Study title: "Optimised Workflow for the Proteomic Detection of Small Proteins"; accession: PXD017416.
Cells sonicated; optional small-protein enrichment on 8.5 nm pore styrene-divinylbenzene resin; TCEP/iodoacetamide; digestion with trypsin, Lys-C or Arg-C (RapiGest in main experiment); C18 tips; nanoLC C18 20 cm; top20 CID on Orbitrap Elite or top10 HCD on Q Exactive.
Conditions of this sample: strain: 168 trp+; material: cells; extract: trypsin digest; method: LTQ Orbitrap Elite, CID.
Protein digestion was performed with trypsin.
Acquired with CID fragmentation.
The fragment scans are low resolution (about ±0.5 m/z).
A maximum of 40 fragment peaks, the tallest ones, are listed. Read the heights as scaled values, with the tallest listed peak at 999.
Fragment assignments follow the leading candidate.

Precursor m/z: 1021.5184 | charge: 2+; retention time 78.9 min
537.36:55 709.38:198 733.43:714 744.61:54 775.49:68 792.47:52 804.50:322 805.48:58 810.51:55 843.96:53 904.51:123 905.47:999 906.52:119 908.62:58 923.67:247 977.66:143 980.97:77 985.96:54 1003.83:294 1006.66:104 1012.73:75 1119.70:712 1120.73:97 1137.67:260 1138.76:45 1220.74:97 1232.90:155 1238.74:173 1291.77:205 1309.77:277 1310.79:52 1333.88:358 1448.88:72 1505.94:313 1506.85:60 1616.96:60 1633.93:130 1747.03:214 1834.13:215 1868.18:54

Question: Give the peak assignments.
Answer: 733.43 y6; 804.50 y7 +A; 905.47 y8 +T; 1119.70 y10 +TI; 1232.90 y11 +L; 1333.88 y12 +T; 1448.88 y13 +D; 1505.94 y14 +G; 1633.93 y15 +Q; 1747.03 y16 +L; 1834.13 y17 +S; 985.96 y18^2 +H; 537.36 b5; 709.38 b7 +GD; 810.51 b8 +T; 923.67 b9 +L; 1137.67 b11 +TI; 1238.74 b12 +T; 1309.77 b13 +A; 1868.18 b18; 744.61 y14-H2O^2; 1616.96 y15-NH3; 908.62 y17-H2O^2; 792.47 b8-H2O; 1006.66 b10-H2O; 1220.74 b12-H2O; 1291.77 b13-H2O; 1012.73 precursor-H2O^2; 805.48 y7 isotope; 1120.73 y10 isotope; 1138.76 b11 isotope; 1310.79 b13 isotope; 1506.85 y14 isotope

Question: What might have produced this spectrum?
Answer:
1) AHSLQGDTLTITAPNEFAR	99%